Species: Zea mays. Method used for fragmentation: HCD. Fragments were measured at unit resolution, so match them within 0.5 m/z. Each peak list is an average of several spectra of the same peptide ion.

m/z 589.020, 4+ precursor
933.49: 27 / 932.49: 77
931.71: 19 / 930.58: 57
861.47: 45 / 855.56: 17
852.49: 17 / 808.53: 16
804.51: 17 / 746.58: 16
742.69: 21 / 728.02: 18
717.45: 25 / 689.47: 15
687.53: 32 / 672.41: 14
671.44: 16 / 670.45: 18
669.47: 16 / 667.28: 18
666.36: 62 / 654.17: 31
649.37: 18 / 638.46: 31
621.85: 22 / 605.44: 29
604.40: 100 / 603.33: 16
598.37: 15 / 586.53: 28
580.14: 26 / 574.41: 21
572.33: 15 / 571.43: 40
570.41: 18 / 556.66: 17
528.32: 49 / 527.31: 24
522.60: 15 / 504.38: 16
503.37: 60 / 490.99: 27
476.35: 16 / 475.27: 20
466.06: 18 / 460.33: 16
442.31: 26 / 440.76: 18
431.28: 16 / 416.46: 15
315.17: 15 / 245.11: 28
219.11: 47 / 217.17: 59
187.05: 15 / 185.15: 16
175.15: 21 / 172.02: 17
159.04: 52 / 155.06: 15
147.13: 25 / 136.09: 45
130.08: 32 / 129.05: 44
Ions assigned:
147.13,y1 +K
442.31,y4 +HTG
570.41,y5 +Q
808.53,y7 +HT
586.53,y10^2 +AYE
621.85,y11^2 +A
687.53,y12^2 +M
503.37,b4
666.36,b5 +Y
852.49,b6 +W
490.99,b7^2 +Q
649.37,b5-NH3
129.05,a1 or y1-H2O
136.09,imm(Y)
159.04,imm(W)
504.38,b4 M+1
667.28,b5 M+1
Proposed peptide: RTNMYWQMAAYEHTQHTGK - 0.99
Formula: C102H149N31O30S2
Calculated mass: 2352.0528 Da
Order taken from the database: R1-M4, A10-E12, H13-T14, H16-G18